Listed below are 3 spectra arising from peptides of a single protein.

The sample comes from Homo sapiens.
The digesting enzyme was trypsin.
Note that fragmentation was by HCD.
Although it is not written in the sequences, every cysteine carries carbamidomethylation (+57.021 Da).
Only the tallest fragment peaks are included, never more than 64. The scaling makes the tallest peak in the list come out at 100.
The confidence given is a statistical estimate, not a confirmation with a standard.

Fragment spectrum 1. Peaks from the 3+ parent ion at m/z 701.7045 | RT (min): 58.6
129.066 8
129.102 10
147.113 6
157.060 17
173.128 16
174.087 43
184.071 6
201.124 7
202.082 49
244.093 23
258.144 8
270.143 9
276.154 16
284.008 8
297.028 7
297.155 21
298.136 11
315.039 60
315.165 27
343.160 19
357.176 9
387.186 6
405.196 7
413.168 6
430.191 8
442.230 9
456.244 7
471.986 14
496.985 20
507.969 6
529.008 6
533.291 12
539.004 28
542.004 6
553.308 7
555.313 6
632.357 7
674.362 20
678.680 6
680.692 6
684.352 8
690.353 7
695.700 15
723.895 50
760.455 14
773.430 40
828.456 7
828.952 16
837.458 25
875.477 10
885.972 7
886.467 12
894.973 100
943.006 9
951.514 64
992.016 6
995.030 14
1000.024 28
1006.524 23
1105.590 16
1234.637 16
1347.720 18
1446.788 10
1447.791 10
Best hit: NSLDQVVLEVMDKVKEEK
Confidence: near certain
Interpreted peaks:
  129.102 y(1)-H2O
  147.113 y(1)
  173.128 int(SL-CO)
  174.087 a(2)
  184.071 b(2)-H2O
  201.124 int(SL)
  202.082 b(2)
  244.093 int(DQ)
  258.144 y(2)-H2O
  276.154 y(2)
  297.155 b(3)-H2O
  298.136 b(3)-NH3
  315.165 b(3)
  343.160 int(DQV)
  357.176 int(LDQ)
  387.186 y(3)-H2O
  405.196 y(3)
  413.168 b(4)-NH3
  430.191 b(4)
  442.230 int(DQVV)
  456.244 int(LDQV)
  533.291 y(4)
  632.357 y(5)
  674.362 y(11)(2+)
  695.700 precursor-H2O(3+)
  723.895 y(12)(2+)
  760.455 y(6)
  773.430 y(13)(2+)
  828.456 y(14)-H2O(2+)
  828.952 y(14)-NH3(2+)
  837.458 y(14)(2+)
  875.477 y(7)
  885.972 y(15)-H2O(2+)
  886.467 y(15)-NH3(2+)
  894.973 y(15)(2+)
  943.006 y(16)-NH3(2+)
  951.514 y(16)(2+)
  995.030 y(17)(2+)
  1006.524 y(8)
  1105.590 y(9)
  1234.637 y(10)
  1347.720 y(11)
  1446.788 y(12)
  1447.791 y(12)+i

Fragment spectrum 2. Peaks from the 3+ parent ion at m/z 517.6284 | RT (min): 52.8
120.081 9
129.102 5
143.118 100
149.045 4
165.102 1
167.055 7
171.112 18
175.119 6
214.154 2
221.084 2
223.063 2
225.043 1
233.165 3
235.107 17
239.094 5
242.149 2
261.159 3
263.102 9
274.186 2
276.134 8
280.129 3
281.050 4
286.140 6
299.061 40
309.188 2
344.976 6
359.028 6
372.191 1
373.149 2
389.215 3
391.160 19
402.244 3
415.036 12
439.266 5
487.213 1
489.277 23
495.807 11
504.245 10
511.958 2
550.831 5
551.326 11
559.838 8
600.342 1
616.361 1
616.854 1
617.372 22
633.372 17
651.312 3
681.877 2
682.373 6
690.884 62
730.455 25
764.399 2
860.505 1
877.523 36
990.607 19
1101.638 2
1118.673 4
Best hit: GIDFQLFLKSQVR
Confidence: near certain
Interpreted peaks:
  120.081 imm. F
  143.118 a(2)
  171.112 b(2)
  175.119 y(1)
  214.154 int(QL-CO)
  233.165 int(LF-CO)
  235.107 int(DF-CO)
  242.149 int(QL)
  261.159 int(LF)
  263.102 int(DF)
  274.186 y(2)
  276.134 int(FQ)
  286.140 b(3)
  309.188 y(5)(2+)
  389.215 int(FQL)
  391.160 int(DFQ)
  402.244 y(3)
  439.266 y(7)(2+)
  489.277 y(4)
  495.807 y(8)(2+)
  504.245 int(IDFQ)
  550.831 y(9)-H2O(2+)
  551.326 y(9)-NH3(2+)
  559.838 y(9)(2+)
  600.342 y(5)-NH3
  617.372 y(5)
  633.372 y(10)(2+)
  681.877 y(11)-H2O(2+)
  682.373 y(11)-NH3(2+)
  690.884 y(11)(2+)
  730.455 y(6)
  860.505 y(7)-NH3
  877.523 y(7)
  990.607 y(8)
  1101.638 y(9)-NH3
  1118.673 y(9)

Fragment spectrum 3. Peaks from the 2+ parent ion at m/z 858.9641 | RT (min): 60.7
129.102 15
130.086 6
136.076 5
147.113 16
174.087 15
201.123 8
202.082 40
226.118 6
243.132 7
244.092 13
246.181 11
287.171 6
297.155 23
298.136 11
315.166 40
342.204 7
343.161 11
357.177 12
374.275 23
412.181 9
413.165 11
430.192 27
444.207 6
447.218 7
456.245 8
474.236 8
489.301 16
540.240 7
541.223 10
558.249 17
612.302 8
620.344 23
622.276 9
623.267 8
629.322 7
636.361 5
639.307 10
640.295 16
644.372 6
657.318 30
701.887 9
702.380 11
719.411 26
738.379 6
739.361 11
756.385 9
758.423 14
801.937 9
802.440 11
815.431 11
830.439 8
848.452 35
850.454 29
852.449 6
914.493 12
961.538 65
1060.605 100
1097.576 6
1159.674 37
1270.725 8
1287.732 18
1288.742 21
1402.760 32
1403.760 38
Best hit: NSLDQVVLEVMDKVK
Confidence: near certain
Interpreted peaks:
  129.102 y(1)-H2O
  130.086 y(1)-NH3
  147.113 y(1)
  174.087 a(2)
  201.123 int(SL)
  202.082 b(2)
  243.132 int(LE)
  244.092 int(DQ)
  246.181 y(2)
  287.171 a(3)
  297.155 b(3)-H2O
  298.136 b(3)-NH3
  315.166 b(3)
  342.204 int(VLE)
  343.161 int(DQV)
  357.177 int(LDQ)
  374.275 y(3)
  412.181 b(4)-H2O
  413.165 b(4)-NH3
  430.192 b(4)
  444.207 int(SLDQ)
  456.245 int(LDQV)
  474.236 int(VMDK)
  489.301 y(4)
  540.240 b(5)-H2O
  541.223 b(5)-NH3
  558.249 b(5)
  620.344 y(5)
  629.322 a(6)
  639.307 b(6)-H2O
  640.295 b(6)-NH3
  644.372 y(11)(2+)
  657.318 b(6)
  701.887 y(12)(2+)
  702.380 y(6)-NH3
  719.411 y(6)
  738.379 b(7)-H2O
  739.361 b(7)-NH3
  756.385 b(7)
  758.423 y(13)(2+)
  801.937 y(14)(2+)
  802.440 y(14)(2+)+i
  830.439 y(7)-H2O
  848.452 y(7)
  850.454 precursor-NH3(2+)
  852.449 b(8)-NH3
  961.538 y(8)
  1060.605 y(9)
  1097.576 b(10)
  1159.674 y(10)
  1287.732 y(11)
  1288.742 y(11)+i
  1402.760 y(12)
  1403.760 y(12)+i

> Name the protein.
Protein TESPA1 (TESPA1, A2RU30).

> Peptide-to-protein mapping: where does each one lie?
GIDFQLFLKSQVR (194-206), NSLDQVVLEVMDKVK (310-324), NSLDQVVLEVMDKVKEEK (310-327).

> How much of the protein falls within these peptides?
The peptides cover 31 of the 521 residues, i.e. 6%.